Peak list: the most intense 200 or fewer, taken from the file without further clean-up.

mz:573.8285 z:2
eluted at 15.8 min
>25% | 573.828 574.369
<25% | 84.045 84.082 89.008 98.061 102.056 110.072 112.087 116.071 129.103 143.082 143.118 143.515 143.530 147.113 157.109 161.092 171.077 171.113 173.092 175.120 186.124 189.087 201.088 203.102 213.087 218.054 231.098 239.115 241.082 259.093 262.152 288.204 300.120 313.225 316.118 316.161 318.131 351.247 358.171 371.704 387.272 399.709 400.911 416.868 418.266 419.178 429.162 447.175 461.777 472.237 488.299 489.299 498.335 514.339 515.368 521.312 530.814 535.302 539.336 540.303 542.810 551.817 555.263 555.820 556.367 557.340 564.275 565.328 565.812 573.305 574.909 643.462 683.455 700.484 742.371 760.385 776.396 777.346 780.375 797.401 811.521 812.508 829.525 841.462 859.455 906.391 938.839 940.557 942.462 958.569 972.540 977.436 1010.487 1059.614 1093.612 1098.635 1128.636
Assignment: STEEGKKVLR
Confidence: near certain, 99%
Next best: nothing close
Modified residues: none
Molecular formula: C48H87N15O17
Calculated mass: 1145.6404 Da
Matched intensity: 52%
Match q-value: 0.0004
Protein: tRNA (guanine-N(7)-)-methyltransferase (METTL1, Q9UBP6)
Position in protein: 237-246
Taxon: Homo sapiens
Neutral mass: 1145.642 Da
Identified fragments: 84.045 is immonium E-H2O, 84.082 is immonium K-NH3, 102.056 is immonium E, 112.087 is immonium R-NH3, 157.109 is y1-H2O, 161.092 is a2, 171.077 is b2-H2O, 175.120 is y1, 186.124 is int(GK), 189.087 is b2, 203.102 is int(TE-CO), 213.087 is int(TE-H2O), 231.098 is int(TE), 241.082 is int(EE-H2O), 259.093 is int(EE), 288.204 is y2, 300.120 is b3-H2O, 318.131 is b3, 387.272 is y3, 419.178 is a4, 429.162 is b4-H2O, 447.175 is b4, 515.368 is y4, 521.312 is y9-H2O++, 573.828 is prec++, 643.462 is y5, 683.455 is y6-NH3, 700.484 is y6, 742.371 is b7-H2O, 760.385 is b7, 811.521 is y7-H2O, 812.508 is y7-NH3, 829.525 is y7, 859.455 is b8, 940.557 is y8-H2O, 958.569 is y8, 972.540 is b9, 1059.614 is y9

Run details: The analysed material came from Homo sapiens. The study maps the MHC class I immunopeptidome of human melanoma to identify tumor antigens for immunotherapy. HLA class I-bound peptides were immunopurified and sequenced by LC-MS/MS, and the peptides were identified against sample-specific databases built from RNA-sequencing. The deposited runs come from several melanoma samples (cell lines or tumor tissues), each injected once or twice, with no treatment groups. Enzyme: none (no digestion step). Data acquired on orbitrap.